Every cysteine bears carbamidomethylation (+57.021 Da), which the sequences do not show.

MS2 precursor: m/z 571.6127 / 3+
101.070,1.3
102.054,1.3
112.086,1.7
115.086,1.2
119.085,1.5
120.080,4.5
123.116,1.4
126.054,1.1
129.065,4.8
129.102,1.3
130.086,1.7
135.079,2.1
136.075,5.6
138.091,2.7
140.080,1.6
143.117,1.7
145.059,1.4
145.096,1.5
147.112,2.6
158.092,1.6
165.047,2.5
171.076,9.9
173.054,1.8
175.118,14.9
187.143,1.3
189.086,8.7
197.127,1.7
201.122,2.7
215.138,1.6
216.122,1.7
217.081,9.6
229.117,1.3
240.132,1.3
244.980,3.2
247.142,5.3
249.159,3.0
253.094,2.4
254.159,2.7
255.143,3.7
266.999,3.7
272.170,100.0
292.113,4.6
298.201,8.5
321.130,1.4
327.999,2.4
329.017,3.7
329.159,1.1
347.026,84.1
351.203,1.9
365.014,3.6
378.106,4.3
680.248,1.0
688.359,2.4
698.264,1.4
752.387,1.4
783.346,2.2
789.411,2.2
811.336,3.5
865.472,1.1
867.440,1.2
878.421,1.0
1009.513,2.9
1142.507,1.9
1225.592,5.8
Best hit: TDSEAATLLTSTIDPR + a sodium ion in place of a proton (+21.982 Da) (site open)
Confidence: tentative
Observed mass: 1711.816 Da
Matched peaks:
175.118: y1
272.170: y2
688.359: y6
789.411: y7
217.081: b2
811.336: b8
158.092: y1-NH3
254.159: y2-H2O
255.143: y2-NH3
680.248: b7-H2O
189.086: a2
783.346: a8
187.143: int TL-CO
197.127: int TL-H2O
201.122: int ID-CO
215.138: int TL
229.117: int ID
112.086: imm R-NH3

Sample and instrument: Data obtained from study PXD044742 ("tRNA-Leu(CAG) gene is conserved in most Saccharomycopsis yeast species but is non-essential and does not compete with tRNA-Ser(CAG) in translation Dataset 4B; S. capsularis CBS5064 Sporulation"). Sample source (organism): Saccharomycopsis capsularis. Recorded for this sample: strain: CBS 5064; material: cells; treatment: sporulation conditions; medium: YM agar; time: 24 days at 25 °C. The enzyme used for digestion was trypsin. The measurements were made on Q Exactive. Note that fragments of known charge are reported as if singly charged.